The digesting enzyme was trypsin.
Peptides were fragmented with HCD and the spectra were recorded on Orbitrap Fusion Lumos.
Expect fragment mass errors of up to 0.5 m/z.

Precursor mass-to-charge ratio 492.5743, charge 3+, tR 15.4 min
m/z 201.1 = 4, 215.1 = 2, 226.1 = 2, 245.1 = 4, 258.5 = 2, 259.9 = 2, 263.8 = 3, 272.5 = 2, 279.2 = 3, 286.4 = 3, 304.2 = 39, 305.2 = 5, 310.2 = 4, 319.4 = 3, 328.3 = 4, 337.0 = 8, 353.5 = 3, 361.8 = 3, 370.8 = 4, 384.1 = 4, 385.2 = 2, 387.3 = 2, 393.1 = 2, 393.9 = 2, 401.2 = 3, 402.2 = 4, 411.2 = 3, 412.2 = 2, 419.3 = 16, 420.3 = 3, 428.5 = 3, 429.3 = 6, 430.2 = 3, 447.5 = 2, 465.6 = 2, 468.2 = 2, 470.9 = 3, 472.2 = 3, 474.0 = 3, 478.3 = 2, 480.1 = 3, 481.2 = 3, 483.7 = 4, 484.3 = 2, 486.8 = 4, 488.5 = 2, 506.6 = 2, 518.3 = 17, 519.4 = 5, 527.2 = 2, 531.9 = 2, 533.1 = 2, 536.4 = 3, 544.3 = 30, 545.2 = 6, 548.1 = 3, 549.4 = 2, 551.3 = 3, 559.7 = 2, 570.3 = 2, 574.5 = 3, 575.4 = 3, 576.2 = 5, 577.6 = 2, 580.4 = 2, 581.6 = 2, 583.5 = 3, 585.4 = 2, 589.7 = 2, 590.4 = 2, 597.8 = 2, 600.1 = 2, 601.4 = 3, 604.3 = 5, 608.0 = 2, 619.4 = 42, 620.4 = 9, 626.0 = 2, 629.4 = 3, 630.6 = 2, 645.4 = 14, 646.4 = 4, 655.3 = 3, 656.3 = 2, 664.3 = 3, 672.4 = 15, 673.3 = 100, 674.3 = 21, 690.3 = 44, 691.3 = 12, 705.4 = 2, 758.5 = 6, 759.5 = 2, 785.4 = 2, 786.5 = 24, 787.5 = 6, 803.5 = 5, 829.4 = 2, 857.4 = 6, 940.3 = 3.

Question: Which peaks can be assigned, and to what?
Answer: 304.2 (y2 +ER) | 419.3 (y3 +D) | 518.3 (y4 +V) | 619.4 (y5 +T) | 690.3 (y6 +A) | 803.5 (y7 +I) | 328.3 (b3 +RGN) | 544.3 (b5 +TD) | 673.3 (b6 +E) | 786.5 (b7 +I) | 857.4 (b8 +A) | 601.4 (y5-H2O) | 672.4 (y6-H2O) | 411.2 (b4-H2O) | 645.4 (a6) | 420.3 (y3 isotope) | 519.4 (y4 isotope) | 545.2 (b5 isotope) | 620.4 (y5 isotope) | 674.3 (b6 isotope) | 691.3 (y6 isotope) | 787.5 (b7 isotope)

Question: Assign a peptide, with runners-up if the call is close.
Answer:
  RGNTDEIATVDER (confidence 0.99)

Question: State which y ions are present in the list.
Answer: y2, y3, y4, y5, y6 and y7.

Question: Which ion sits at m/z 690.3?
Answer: The peak at m/z 690.3 is assigned to y6, which represents the last 6 residues (ATVDER), charge 1+.